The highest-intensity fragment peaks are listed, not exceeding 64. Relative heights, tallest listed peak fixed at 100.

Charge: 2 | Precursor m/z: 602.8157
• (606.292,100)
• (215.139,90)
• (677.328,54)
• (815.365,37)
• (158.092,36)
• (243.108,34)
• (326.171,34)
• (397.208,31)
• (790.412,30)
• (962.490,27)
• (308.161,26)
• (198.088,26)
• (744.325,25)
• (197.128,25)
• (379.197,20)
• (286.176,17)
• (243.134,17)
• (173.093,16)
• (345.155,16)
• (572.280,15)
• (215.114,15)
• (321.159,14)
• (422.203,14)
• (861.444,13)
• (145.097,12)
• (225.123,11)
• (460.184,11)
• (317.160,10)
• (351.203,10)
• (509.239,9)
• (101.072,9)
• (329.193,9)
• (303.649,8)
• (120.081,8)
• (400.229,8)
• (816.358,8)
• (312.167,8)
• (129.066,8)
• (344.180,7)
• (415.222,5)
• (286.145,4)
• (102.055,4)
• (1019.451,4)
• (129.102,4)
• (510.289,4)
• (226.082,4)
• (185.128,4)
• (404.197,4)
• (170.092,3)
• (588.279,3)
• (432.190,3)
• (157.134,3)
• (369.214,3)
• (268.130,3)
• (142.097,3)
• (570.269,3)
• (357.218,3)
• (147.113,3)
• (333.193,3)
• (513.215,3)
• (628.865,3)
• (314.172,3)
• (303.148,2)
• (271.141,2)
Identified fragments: 147.113 (y1); 790.412 (y7); 861.444 (y8); 215.139 (b2); 344.180 (b3); 415.222 (b4); 129.102 (y1-H2O); 197.128 (b2-H2O); 326.171 (b3-H2O); 397.208 (b4-H2O); 314.172 (internal IEA); 101.072 (immonium Q); 102.055 (immonium E)
Candidate: TIEAENQSGKK
Reliability: very low

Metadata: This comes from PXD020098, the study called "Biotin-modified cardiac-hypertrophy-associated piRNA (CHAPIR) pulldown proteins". The biological material was derived from Mus musculus. Sample conditions: material: cardiomyocytes; treatment: biotinylated CHAPIR piRNA pull-down; time: 48 h after transfection; extract: streptavidin bead pull-down, whole gel lane. Digest: trypsin. These spectra were measured on Q Exactive.